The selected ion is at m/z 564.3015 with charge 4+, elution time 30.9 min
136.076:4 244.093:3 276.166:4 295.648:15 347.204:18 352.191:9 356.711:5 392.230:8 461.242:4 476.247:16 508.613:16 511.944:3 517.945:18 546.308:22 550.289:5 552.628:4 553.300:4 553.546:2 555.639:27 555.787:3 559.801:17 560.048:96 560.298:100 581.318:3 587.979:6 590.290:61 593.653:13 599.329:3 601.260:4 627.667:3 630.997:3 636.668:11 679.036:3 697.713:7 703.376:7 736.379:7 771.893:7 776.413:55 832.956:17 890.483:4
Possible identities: {"YGLKHLAEEKPDGLINEATR": 0.99}
Mods: none
Formula: C99H160N28O32
Calculated monoisotopic mass: 2253.1753 Da
Precursor mass error: +0.7 ppm
Matched intensity: 87%
Backbone bonds with an ion: 10 of 19
Precursor neutral mass: 2253.177 Da
What each peak is: Y immonium at 136.08, int(NE) at 244.09, y2 at 276.17, y5 2+ at 295.65, y3 at 347.20, y6 2+ at 352.19, b6 2+ at 356.71, b7 2+ at 392.23, b12 3+ at 461.24, y4 at 476.25, b14 3+ at 517.95, y15 3+ at 552.63, b15 3+ at 555.64, prec-H2O 4+ at 559.80, prec-NH3 4+ at 560.05, prec-NH3 4+ isotope at 560.30, b5-H2O at 581.32, y5 at 590.29, b16 3+ at 593.65, b5 at 599.33, b17 3+ at 636.67, y19 3+ at 697.71, y6 at 703.38, y13 2+ at 736.38, y14 2+ at 771.89, b14 2+ at 776.41, b15 2+ at 832.96

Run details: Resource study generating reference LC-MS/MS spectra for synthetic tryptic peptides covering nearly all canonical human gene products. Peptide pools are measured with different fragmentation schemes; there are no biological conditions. Fragmented by HCD. Source: synthetic peptides.